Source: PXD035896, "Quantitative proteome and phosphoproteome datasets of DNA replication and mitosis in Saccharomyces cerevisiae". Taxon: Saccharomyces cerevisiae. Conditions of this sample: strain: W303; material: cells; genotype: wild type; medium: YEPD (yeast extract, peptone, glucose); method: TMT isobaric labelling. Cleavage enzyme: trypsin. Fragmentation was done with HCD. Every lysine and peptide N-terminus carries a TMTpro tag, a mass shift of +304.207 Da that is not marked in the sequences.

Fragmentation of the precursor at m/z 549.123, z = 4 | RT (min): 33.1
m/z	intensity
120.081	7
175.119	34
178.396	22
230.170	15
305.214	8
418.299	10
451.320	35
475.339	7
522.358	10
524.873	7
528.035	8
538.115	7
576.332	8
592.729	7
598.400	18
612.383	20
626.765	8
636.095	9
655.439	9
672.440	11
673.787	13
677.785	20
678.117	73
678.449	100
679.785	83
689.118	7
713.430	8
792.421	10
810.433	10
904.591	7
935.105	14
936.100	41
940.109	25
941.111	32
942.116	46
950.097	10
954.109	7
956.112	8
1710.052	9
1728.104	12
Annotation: y1 +R = 175.119, y6 = 612.383, y7 +T = 713.430, y10++ +VVK = 672.440, y11+++ +K = 592.729, b1 +I = 418.299, b3++ +KV = 475.339, b4++ +V = 524.873, b6+++ +KT = 528.035, b9+++ +PGG = 598.400, b10+++ +I = 636.095, b11+++ +L = 673.787, cleaved tag = 305.214
Peptide: IKVVKTPGGILR, probability 99%
Mods: only the fixed ones; Elemental formula: C83[13C]21H184N20[15N]6O23; Share of listed intensity explained: 20%; Bonds covered: 9 of 11